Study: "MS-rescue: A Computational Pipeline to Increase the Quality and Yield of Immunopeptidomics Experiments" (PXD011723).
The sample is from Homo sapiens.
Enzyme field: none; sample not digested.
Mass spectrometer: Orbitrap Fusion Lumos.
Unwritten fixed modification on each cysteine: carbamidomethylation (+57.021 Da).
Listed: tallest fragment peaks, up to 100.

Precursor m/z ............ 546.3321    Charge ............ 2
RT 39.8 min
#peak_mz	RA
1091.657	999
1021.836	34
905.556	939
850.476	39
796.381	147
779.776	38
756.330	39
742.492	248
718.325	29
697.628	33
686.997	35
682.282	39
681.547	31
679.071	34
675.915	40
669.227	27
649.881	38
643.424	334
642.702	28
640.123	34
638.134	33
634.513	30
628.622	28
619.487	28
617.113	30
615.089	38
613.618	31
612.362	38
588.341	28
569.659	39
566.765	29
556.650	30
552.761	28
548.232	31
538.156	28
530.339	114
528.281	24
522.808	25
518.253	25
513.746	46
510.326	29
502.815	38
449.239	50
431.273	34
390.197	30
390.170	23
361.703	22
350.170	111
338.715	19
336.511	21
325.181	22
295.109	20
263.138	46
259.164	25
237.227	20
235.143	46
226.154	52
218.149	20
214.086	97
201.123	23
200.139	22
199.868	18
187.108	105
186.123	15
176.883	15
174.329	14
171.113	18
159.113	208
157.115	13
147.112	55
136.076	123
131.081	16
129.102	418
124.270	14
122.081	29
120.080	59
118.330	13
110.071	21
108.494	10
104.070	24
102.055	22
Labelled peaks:
m/z 129.102: y1-H2O
m/z 136.076: immonium Y
m/z 147.112: y1
m/z 159.113: a2
m/z 187.108: b2
m/z 235.143: internal VY-CO
m/z 263.138: internal VY
m/z 350.170: b3
m/z 431.273: y3
m/z 449.239: b4
m/z 502.815: y8++
m/z 530.339: y4
m/z 643.424: y5
m/z 742.492: y6
m/z 905.556: y7
m/z 1091.657: precursor
Sequences that fit:
* SVYVLVRQK (prob. 0.99)
Modifications: none; Calculated monoisotopic mass: 1090.6499 Da; Precursor mass error: -0.2 ppm; Explained intensity: 66%; Cleavages seen: 7 of 8; Organism: Homo sapiens; Neutral mass: 1090.650 Da; Order not shown by the fragments: R7-Q8